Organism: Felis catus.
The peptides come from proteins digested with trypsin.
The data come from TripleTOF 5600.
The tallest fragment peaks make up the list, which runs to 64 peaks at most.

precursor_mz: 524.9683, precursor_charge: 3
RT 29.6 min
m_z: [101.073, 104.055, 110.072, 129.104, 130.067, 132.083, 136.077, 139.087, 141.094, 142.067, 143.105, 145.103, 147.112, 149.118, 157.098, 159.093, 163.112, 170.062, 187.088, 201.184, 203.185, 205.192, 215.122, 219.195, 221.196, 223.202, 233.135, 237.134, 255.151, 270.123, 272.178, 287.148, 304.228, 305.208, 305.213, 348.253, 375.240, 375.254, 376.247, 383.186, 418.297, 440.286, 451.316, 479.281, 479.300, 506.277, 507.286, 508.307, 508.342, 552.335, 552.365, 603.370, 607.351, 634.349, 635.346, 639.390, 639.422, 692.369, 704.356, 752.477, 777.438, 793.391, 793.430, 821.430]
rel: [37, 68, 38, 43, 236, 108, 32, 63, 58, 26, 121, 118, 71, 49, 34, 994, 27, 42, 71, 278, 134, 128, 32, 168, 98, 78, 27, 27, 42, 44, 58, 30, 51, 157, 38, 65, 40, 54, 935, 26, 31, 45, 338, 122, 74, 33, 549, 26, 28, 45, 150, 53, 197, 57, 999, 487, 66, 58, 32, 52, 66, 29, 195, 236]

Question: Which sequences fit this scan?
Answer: [iTRAQ8plex]-AMQWISTK[iTRAQ8plex]
Confidence: very high, 99%
Close rivals: none close

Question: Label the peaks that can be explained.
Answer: imm(M) at 104.055 | imm(W) at 159.093 | intact tag at 305.213 | a1 at 348.253 | b1 at 376.247 | y1 at 451.316 | b2 at 507.286 | y2 at 552.365 | a3 at 607.351 | b3 at 635.346 | y3 at 639.390 | y4 at 752.477 | a4 at 793.430 | b4 at 821.430

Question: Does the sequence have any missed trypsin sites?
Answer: None were missed.

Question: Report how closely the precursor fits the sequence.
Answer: The m/z should be 524.9724 in theory, so the error is -7.9 ppm.